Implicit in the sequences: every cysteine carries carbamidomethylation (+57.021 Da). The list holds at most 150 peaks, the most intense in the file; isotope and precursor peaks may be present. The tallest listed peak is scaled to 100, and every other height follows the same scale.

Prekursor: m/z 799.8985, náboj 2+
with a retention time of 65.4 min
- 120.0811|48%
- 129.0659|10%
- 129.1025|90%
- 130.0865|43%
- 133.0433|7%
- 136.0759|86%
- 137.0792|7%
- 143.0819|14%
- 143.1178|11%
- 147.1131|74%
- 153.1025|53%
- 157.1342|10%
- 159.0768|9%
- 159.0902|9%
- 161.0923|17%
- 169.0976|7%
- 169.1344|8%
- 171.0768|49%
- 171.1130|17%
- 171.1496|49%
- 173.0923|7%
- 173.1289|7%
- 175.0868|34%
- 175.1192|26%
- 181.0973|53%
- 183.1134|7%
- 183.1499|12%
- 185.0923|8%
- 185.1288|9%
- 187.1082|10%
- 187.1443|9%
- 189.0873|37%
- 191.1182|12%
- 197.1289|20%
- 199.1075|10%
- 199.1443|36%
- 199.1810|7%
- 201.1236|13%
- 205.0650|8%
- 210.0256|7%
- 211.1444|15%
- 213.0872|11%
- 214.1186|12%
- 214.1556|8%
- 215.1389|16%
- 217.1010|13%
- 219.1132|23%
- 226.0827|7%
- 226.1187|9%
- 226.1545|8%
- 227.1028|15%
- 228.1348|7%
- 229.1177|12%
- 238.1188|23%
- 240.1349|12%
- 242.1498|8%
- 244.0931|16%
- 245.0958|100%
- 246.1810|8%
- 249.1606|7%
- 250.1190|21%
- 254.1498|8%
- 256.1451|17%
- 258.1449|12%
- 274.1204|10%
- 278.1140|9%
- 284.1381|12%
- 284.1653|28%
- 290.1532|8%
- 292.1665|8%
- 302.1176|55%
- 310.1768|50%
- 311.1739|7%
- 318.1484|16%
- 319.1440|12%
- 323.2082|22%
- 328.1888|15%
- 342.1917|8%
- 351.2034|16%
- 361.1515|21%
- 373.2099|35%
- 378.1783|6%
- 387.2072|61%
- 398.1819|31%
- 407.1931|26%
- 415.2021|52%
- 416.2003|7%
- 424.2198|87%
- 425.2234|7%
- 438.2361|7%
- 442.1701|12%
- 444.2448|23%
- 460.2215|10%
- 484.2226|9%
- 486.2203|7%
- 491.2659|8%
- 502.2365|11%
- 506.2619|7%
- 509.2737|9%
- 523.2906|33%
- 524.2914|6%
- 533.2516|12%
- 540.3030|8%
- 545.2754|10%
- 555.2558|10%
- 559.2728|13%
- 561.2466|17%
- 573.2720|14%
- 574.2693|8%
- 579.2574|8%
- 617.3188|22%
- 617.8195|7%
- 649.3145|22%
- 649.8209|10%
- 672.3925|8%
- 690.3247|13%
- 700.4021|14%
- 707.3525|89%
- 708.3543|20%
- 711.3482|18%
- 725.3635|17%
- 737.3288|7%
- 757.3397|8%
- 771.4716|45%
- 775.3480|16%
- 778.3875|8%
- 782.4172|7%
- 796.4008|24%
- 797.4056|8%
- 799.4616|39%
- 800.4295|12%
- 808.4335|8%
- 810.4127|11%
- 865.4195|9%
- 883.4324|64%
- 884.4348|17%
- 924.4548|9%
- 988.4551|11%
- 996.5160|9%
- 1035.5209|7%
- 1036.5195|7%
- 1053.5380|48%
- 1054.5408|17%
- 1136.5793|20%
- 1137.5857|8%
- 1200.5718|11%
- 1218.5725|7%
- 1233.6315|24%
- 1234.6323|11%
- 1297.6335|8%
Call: STLPM(+15.99)GISAW(+15.99)VNYK (90%)
Modified residues: oxidation on M5 and oxidation on W10 | Chemical formula: C72H111N17O22S | Calculated monoisotopic mass: 1597.7810 Da | Error: +0.9 ppm | Bond coverage: 12 of 13 | Source protein: Major outer sheath protein (TDE_0405, F7IWF6) | Protein's organism: Treponema denticola
Identified fragments: 129.10: y1-H2O+; 130.09: y1-NH3+; 136.08: imm Y; 137.08: imm Y M+1; 147.11: y1+; 159.09: imm W; 161.09: a2+; 171.08: b2-H2O+; 189.09: b2+; 240.13: GIS-H2O internal; 258.14: GIS internal; 292.17: y2-H2O+; 302.12: PM(+15.99)G internal; 310.18: y2+; 318.15: M(+15.99)GI internal; 361.15: SAW(+15.99) internal; 407.19: y3-NH3+; 415.20: LPM(+15.99)G internal; 424.22: y3+; 425.22: y3+ M+1; 460.22: SAW(+15.99)V internal; 502.24: PM(+15.99)GIS internal; 506.26: y4-NH3+; 523.29: y4+; 524.29: y4+ M+1; 573.27: PM(+15.99)GISA internal; 579.26: W(+15.99)VNY internal; 617.32: y11-CH4SO++; 617.82: y11-CH4SO++ M+1; 649.31: y11++; 649.82: y11++ M+1; 725.36: y5+; 796.40: y6+; 797.41: y6+ M+1; 865.42: y7-H2O+; 883.43: y7+; 884.43: y7+ M+1; 996.52: y8+; 1035.52: y9-H2O+; 1036.52: y9-NH3+; 1053.54: y9+; 1054.54: y9+ M+1; 1136.58: y10-CH4SO+; 1137.59: y10-CH4SO+ M+1; 1200.57: y10+; 1233.63: y11-CH4SO+; 1234.63: y11-CH4SO+ M+1; 1297.63: y11+

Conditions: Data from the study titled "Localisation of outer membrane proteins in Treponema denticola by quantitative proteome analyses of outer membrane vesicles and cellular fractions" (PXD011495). The sample was taken from Treponema denticola ATCC 35405. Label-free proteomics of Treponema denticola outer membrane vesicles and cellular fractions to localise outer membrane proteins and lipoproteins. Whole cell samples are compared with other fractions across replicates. Sample conditions: strain: ATCC 35405. The enzyme used for digestion was trypsin. The instrument in this experiment was Q Exactive; ions were fragmented by HCD.